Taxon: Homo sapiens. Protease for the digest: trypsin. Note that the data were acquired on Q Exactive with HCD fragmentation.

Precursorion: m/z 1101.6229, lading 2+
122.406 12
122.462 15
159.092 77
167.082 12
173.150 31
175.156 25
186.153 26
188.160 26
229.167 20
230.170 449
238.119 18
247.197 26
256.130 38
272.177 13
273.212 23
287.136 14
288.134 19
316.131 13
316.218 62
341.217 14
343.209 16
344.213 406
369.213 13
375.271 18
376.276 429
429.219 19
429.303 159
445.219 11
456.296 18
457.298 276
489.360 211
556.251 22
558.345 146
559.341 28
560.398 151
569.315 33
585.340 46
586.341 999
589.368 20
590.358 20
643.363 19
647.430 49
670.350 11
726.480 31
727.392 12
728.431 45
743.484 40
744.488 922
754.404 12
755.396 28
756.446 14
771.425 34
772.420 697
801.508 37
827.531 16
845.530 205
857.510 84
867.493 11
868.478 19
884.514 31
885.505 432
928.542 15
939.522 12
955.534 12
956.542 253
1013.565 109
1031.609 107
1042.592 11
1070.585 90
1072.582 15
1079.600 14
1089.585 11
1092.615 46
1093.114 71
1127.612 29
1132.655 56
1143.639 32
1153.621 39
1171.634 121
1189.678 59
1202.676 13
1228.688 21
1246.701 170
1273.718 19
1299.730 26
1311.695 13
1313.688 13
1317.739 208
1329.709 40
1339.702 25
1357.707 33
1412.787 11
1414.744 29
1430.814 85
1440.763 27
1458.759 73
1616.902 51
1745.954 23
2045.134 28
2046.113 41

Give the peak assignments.
- y1 +K[+229.1629], 376.28
- y2 +L, 489.36
- y3 +A, 560.40
- y4 +S, 647.43
- y5 +P, 744.49
- y6 +T, 845.53
- y7 +W, 1031.61
- y8 +T, 1132.66
- y9 +G, 1189.68
- y10 +G, 1246.70
- y11 +A, 1317.74
- y12 +I, 1430.81
- y13 +W, 1616.90
- y14 +E, 1745.95
- b1 +[+229.1629]-N, 344.21
- b2 +L, 457.30
- b3 +E, 586.34
- b4 +W, 772.42
- b5 +I, 885.51
- b6 +A, 956.54
- b7 +G, 1013.57
- b8 +G, 1070.59
- b9 +T, 1171.63
- b10 +W, 1357.71
- b11 +T, 1458.76
- y10-H2O, 1228.69
- y11-H2O, 1299.73
- b3-NH3, 569.32
- b4-H2O, 754.40
- b4-NH3, 755.40
- b5-H2O, 867.49
- b5-NH3, 868.48
- b6-NH3, 939.52
- b9-H2O, 1153.62
- b10-H2O, 1339.70
- a1, 316.22
- a2, 429.30
- a3, 558.35
- a5, 857.51
- a6, 928.54
- a8, 1042.59
- a9, 1143.64
- a10, 1329.71
- parent-H2O 2+, 1092.62
- parent-NH3 2+, 1093.11
- int. PSA-H2O, 238.12
- int. PSA, 256.13
- int. AGGT, 287.14
- int. TW, 288.13
- int. EW, 316.13
- int. PSAL, 369.21
- imm. W, 159.09
- tag ion, 230.17

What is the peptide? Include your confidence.
#1 [+229.1629]-NLEWIAGGTWTPSALK[+229.1629]: 99%

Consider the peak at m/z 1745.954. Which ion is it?
It is y14 at m/z 1745.954: the last 14 residues (EWIAGGTWTPSALK), charge 1+.